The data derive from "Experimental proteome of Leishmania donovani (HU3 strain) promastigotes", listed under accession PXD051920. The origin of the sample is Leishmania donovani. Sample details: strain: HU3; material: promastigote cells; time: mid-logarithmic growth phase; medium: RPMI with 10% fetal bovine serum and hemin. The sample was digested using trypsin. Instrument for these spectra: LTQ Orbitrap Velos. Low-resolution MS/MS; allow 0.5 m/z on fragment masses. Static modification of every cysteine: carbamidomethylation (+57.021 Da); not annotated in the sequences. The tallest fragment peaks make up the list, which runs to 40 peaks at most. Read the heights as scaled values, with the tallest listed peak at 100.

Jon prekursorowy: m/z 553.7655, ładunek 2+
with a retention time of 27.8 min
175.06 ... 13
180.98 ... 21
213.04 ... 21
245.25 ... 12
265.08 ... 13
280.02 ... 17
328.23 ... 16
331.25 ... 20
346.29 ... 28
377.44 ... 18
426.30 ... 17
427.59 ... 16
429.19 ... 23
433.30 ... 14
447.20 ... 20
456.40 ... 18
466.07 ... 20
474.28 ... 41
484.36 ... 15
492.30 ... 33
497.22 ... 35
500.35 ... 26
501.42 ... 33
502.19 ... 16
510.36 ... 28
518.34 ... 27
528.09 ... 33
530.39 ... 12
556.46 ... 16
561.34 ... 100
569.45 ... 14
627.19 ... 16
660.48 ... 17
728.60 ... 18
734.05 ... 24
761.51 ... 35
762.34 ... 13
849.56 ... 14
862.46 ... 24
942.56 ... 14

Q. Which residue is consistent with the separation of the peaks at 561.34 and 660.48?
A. A gap of 99.14 fits valine (V), residue mass 99.07.

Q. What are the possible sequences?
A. DETTVSPTEK
Match confidence: confident
Other possibilities: none

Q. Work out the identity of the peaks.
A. y4 (474.28), y5 (561.34), y6 (660.48), y7 (761.51), y8 (862.46), b2 (245.25), b3 (346.29), b4 (447.20), b3-H2O (328.23), b4-H2O (429.19), b9-H2O (942.56), a5 (518.34), y7 iso1 (762.34)

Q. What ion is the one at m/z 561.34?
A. mz=561.34; ion=y5; description=the last 5 residues (SPTEK), charge 1+

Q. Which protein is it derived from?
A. threonine--tRNA ligase (CGC21_6235, A0A3S7X901), residues 600 to 609; number of other genes with the same peptide: 1.